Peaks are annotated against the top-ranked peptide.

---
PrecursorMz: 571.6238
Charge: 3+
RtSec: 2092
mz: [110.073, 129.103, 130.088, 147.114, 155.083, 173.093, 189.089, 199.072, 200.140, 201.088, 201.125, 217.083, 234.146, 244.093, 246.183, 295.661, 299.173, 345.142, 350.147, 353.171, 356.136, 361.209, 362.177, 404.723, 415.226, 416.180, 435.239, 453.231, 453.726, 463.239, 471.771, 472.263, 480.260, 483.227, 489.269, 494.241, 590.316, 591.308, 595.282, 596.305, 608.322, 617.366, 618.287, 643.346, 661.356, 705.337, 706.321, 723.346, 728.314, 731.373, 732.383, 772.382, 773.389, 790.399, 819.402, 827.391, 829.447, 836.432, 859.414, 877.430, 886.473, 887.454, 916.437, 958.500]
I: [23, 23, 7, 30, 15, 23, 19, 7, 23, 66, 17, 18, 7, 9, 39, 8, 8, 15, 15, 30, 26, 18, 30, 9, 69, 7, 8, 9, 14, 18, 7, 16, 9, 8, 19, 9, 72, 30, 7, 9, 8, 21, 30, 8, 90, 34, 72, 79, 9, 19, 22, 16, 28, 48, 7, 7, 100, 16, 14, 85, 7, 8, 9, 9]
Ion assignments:
  147.114 y1 +K
  246.183 y2 +V
  361.209 y3 +D
  489.269 y4 +Q
  590.316 y5 +T
  295.661 y5^2
  661.356 y6 +A
  790.399 y7 +E
  877.430 y8 +S
  480.260 b4
  608.322 b5 +Q
  723.346 b6 +D
  362.177 b6^2
  836.432 b7 +L
  129.103 y1-H2O
  130.088 y1-NH3
  643.346 y6-H2O
  772.382 y7-H2O
  859.414 y8-H2O
  350.147 b3-NH3
  463.239 b4-NH3
  705.337 b6-H2O
  706.321 b6-NH3
  353.171 b6-H2O^2
  819.402 b7-NH3
  453.231 b8-H2O^2
  453.726 b8-NH3^2
  155.083 internal-AT-H2O
  173.093 internal-AT
  189.089 internal-SE-CO
  199.072 internal-SE-H2O
  201.088 internal-EA
  201.125 internal-LS
  217.083 internal-SE
  244.093 internal-QD
  345.142 internal-TQD
  416.180 internal-ATQD
  494.241 internal-HLQD
  110.073 immonium H
Potential peptides:
- QTHLQDLSEATQDVK	very strong
Elemental formula: C71H117N21O28 | Mass error: +6.9 ppm | Source protein: Pleckstrin homology domain-containing family S member 1 (PLEKHS1, Q5SXH7) | Residues: 190-204 | Order taken from the database: Q1-L4

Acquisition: The sample was sourced from Homo sapiens. Protein cleavage by trypsin. Spectra were acquired by HCD fragmentation.